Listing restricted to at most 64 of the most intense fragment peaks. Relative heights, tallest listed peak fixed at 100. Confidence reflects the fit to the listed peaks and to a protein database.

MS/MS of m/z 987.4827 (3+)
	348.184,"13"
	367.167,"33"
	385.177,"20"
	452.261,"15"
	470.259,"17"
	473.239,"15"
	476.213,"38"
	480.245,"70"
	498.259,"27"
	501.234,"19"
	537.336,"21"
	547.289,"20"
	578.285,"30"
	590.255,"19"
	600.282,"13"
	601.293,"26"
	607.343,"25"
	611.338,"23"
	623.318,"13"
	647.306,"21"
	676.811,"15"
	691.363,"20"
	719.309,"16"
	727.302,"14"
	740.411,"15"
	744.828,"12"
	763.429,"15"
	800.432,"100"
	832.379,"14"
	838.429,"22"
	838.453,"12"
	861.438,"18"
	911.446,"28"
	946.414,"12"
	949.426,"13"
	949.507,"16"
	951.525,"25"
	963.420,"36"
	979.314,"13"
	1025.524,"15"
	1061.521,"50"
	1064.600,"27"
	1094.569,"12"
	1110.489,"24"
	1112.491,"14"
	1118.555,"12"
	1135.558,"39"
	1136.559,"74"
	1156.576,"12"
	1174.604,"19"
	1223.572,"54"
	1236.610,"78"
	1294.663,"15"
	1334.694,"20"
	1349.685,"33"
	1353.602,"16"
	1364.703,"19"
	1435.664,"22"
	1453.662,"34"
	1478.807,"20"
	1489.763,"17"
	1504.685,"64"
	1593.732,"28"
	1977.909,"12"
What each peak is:
476.21 → b4
590.26 → b5
607.34 → y5
832.38 → b7
963.42 → b8
1061.52 → y9-17
1110.49 → b9
1135.56 → y10
1223.57 → b10
1236.61 → y11
1349.69 → y12
1435.66 → b12-18
1453.66 → b12
1489.76 → y14-18
1593.73 → b14-18
Likeliest peptide: FAQENELMFLETSALTGENVEEAFLK
Est. probability: 99%
Mods: none
Elemental formula: C132H202N30O45S
Monoisotopic mass: 2959.4161 Da
Mass error: +3.4 ppm
Cleavages seen: 11 of 25
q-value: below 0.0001
Protein: Ras-related protein Rab-4B (RAB4B, P61018)
Position in protein: 139-164
Order not fixed by the main ion series: F1-E4, E6-L7, E11-T12, S13-A14, G17-E21, E22-K26

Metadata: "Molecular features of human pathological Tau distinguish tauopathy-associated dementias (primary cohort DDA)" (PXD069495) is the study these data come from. The biological material was derived from Homo sapiens. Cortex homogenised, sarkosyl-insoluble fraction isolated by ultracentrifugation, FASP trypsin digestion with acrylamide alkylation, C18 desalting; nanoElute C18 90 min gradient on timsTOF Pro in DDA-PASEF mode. Conditions of this sample: material: cerebral cortex; clinical group: Alzheimer disease; extract: sarkosyl-insoluble fraction. Protein digestion was performed with trypsin. MS instrument: timsTOF Pro.